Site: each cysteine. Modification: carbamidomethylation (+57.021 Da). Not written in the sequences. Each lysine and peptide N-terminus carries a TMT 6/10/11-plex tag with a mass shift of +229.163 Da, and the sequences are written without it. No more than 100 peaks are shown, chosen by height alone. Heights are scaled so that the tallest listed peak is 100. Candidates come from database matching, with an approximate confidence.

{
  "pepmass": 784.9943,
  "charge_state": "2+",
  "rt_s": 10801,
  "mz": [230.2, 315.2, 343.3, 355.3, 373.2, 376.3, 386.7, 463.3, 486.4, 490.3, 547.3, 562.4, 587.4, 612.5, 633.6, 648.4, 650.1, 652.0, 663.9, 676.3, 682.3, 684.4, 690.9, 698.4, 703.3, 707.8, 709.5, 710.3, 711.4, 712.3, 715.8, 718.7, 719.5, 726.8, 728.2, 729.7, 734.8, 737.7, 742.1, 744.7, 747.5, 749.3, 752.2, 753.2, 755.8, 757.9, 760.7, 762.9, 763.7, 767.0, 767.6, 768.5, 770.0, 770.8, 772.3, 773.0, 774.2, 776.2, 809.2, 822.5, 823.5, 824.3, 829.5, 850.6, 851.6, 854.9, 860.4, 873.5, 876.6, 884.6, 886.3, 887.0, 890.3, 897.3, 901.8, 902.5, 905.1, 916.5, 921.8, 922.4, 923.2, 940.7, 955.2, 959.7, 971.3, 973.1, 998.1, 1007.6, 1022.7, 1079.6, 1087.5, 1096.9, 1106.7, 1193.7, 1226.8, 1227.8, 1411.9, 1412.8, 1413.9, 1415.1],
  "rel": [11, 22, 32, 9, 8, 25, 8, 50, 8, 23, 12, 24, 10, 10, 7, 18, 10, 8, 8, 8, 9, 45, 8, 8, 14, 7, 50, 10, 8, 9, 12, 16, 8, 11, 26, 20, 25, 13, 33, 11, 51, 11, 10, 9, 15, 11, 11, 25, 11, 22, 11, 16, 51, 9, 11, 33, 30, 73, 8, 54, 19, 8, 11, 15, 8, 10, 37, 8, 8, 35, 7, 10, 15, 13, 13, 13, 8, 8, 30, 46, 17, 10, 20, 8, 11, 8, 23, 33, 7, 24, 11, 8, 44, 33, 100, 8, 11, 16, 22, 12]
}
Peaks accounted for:
* 376.3 = y1
* 463.3 = y2
* 562.4 = y3
* 709.5 = y4
* 822.5 = y5
* 921.8 = y6
* 1022.7 = y7
* 1079.6 = y8
* 1226.8 = y9
* 343.3 = b1
* 490.3 = b2
* 547.3 = b3
* 648.4 = b4
* 747.5 = b5
* 860.4 = b6
* 1007.6 = b7
* 1106.7 = b8
* 1193.7 = b9
* 315.2 = a1
* 776.2 = precursor-H2O²⁺
* 823.5 = y5+i
* 1227.8 = y9+i
Peptide: IFGTVLFVSK, probability 99%
Chemical formula: C71[13C]8H127N13[15N]2O17
Mass error: -0.2 ppm
Matched intensity: 41%
Backbone bonds with an ion: 9 of 9

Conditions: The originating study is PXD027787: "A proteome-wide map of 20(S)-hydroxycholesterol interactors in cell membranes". organism=Mus musculus. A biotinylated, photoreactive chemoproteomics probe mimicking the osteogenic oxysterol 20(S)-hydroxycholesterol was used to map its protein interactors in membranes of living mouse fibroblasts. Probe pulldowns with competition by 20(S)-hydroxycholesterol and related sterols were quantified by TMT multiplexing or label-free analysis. The sample: strain: NIH3T3; material: cell lysate; extract: biotinylated 20(S)-hydroxycholesterol probe pulldown; method: TMT6plex labelling, real-time search. The proteins were cleaved with trypsin. The peptide ions were fragmented by CID. Fragments were measured at unit resolution, so match them within 0.5 m/z.